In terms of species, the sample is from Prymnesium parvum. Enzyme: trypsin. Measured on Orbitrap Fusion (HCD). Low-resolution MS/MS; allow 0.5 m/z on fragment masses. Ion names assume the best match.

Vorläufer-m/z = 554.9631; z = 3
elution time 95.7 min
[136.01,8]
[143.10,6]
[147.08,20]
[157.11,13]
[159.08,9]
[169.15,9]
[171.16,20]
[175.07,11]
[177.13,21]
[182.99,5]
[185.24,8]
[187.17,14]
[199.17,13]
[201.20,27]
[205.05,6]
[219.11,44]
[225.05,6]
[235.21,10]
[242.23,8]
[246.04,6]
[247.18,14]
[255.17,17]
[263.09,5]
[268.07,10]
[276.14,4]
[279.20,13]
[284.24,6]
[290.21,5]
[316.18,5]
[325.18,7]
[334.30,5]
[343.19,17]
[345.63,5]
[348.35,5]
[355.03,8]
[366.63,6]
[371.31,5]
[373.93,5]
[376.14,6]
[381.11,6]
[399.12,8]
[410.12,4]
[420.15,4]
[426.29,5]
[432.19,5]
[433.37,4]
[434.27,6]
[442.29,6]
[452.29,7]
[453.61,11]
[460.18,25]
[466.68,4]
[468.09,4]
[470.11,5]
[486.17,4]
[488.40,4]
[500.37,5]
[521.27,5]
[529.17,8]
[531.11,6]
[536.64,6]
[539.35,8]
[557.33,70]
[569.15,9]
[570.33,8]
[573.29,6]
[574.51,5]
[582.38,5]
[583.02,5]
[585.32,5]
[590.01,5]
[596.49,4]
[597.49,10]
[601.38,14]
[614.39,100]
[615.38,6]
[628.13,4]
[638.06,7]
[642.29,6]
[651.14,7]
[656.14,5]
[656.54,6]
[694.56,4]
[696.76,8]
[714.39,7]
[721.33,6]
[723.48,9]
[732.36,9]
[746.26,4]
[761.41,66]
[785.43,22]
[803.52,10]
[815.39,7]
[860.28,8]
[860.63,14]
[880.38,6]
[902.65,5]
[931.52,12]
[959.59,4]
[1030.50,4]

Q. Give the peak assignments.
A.
175.07,y1+ +R
187.17,y3++ +TP
460.18,y4+ +S
557.33,y5+ +P
279.20,y5++
614.39,y6+ +G
761.41,y7+ +F
860.63,y8+ +V
931.52,y9+ +A
247.18,b2+ +VF
732.36,b7+
803.52,b8+ +A
157.11,y1-H2O+
255.17,y2-NH3+
442.29,y4-H2O+
539.35,y5-H2O+
316.18,b3-H2O+
601.38,b6-H2O+
714.39,b7-H2O+
785.43,b8-H2O+
219.11,a2+
615.38,y6+ isotope

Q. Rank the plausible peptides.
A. VFSPSTIAVFGPSTPR
Certainty: almost certain
Also possible: nothing close